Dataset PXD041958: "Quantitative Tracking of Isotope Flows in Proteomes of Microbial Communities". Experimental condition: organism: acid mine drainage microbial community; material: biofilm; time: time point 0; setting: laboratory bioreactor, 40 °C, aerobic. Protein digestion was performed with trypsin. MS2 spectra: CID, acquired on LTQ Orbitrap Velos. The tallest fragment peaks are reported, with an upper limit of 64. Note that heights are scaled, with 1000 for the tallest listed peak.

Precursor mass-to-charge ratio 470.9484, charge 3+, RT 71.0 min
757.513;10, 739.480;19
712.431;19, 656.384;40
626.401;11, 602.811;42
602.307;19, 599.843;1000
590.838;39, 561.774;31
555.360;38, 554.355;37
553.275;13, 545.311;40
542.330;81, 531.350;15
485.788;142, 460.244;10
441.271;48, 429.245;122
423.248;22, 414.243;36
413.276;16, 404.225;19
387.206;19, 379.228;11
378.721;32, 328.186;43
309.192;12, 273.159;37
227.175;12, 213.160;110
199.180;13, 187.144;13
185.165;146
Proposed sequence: VIDLLTPIGKGQ[Deamidated]R
Reliability: 40%
Measured neutral mass: 1409.823 Da
Assignments: {"185.165": "a2", "199.180": "int LL-CO", "213.160": "b2", "227.175": "int LL", "328.186": "b3", "378.721": "y7(2+)", "413.276": "a4", "429.245": "y8(2+)", "441.271": "b4", "485.788": "y9(2+)", "542.330": "y10(2+)", "554.355": "b5", "590.838": "y11-H2O(2+)", "599.843": "y11(2+)", "656.384": "y12(2+)"}